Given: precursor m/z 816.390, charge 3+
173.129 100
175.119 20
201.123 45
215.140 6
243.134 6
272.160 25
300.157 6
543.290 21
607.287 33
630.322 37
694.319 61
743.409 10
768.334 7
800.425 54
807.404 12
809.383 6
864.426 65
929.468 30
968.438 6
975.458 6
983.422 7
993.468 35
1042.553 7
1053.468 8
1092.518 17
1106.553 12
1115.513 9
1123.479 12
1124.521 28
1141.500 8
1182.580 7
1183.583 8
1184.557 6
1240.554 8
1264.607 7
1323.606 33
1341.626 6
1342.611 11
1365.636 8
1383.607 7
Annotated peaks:
173.129,a2
175.119,y1
201.123,b2
215.140,int(TL)
243.134,int(EL)
272.160,b3
300.157,int(LEG)
543.290,y5-CH4SO
607.287,y5
630.322,y6-CH4SO
694.319,y6
743.409,y7-CH4SO
800.425,y8-CH4SO
807.404,y7
864.426,y8
929.468,y9-CH4SO
975.458,y9-H2O
993.468,y9
1042.553,y10-CH4SO
1106.553,y10
1115.513,y21-NH3++
1240.554,b12
1323.606,b13-H2O
Proposed peptide: SIAADELMHNTGTLEGLSGM[+15.9949]LDR [confident, 99%]
Modifications: oxidation on M20; Matched intensity: 80%; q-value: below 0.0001; Species: Sordaria macrospora; Observed mass: 2446.148 Da; Residues whose order the peaks leave open: S1-I2, A4-G12, G19-D22

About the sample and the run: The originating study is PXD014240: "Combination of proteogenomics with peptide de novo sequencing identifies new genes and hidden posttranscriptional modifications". The biological material was derived from Sordaria macrospora. Sample conditions: strain: R19027 (wild type); genotype: wild type; genome: PRJNA391581; material: mycelium; time: 7 days; medium: BMM liquid medium; method: trypsin digestion, pH 8. Peptides were generated by digestion with trypsin.